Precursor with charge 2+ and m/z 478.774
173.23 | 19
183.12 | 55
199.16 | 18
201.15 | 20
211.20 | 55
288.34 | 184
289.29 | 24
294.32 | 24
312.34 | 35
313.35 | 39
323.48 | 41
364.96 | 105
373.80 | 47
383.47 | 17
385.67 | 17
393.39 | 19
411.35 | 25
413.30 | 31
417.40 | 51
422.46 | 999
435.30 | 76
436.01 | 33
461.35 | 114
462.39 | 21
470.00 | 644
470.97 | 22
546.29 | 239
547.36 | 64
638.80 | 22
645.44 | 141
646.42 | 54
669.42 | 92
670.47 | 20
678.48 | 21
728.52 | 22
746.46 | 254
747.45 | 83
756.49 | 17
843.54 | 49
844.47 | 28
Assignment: LPTVEELR
Match confidence: 99%
Modifications: none | Calculated mass: 955.5338 Da | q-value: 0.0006 | Measured neutral mass: 955.533 Da
Fragment matches:
211.20,b2+
288.34,y2+
294.32,b3-H2O+
312.34,b3+
323.48,y5++
364.96,y6-H2O++
373.80,y6++
393.39,b4-H2O+
411.35,b4+
417.40,y3+
422.46,y7++
470.00,p-H2O++
546.29,y4+
547.36,y4+ isotope
645.44,y5+
646.42,y5+ isotope
669.42,b6+
670.47,b6+ isotope
728.52,y6-H2O+
746.46,y6+
747.45,y6+ isotope
843.54,y7+
844.47,y7+ isotope

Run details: The study covers Bathymodiolus thermophilus and Bathymodiolus azoricus. Recorded for this sample: material: gill tissue. Protein cleavage by trypsin. The fragment scans are low resolution (about ±0.5 m/z).